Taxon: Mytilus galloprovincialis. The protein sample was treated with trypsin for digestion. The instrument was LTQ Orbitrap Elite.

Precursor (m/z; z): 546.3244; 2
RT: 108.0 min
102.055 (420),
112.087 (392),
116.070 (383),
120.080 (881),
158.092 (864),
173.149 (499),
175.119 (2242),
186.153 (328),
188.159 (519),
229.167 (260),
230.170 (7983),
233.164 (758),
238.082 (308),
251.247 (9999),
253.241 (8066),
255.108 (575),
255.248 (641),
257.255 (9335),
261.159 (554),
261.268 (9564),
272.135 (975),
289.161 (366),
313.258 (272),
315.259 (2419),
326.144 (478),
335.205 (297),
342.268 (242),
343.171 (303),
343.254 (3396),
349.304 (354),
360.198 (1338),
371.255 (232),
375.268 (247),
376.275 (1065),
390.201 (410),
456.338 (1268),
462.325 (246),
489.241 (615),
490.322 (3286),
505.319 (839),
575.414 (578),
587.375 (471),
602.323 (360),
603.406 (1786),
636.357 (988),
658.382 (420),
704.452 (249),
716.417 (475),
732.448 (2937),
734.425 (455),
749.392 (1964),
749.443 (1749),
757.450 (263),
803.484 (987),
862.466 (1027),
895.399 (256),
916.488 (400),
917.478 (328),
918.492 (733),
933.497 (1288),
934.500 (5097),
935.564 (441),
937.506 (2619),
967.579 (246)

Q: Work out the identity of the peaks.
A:
ion	m/z
y1+ +R	175.119
y2+ +N	289.161
y3+ +A	360.198
y4+ +E	489.241
y5+ +I	602.323
y6+ +F	749.392
b1+ +(+229.16)-L	343.254
b2+ +F	490.322
b3+ +I	603.406
b4+ +E	732.448
b5+ +A	803.484
y1-NH3+	158.092
y2-NH3+	272.135
y3-NH3+	343.171
a1+	315.259
a2+	462.325
a3+	575.414
a4+	704.452
internal FIE	390.201
imm(E)	102.055
imm(R-NH3)	112.087
imm(F)	120.080
cleaved tag	230.170

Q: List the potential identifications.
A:
  (+229.16)-LFIEANR (0.99)

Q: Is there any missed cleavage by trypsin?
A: Missed cleavages: none.

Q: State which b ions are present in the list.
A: b1, b2, b3, b4 and b5.

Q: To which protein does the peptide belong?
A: Metalloendopeptidase (MGAL_10B067281, A0A8B6BG18), residues 653 to 659.

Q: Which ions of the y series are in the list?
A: y1, y2, y3, y4, y5 and y6.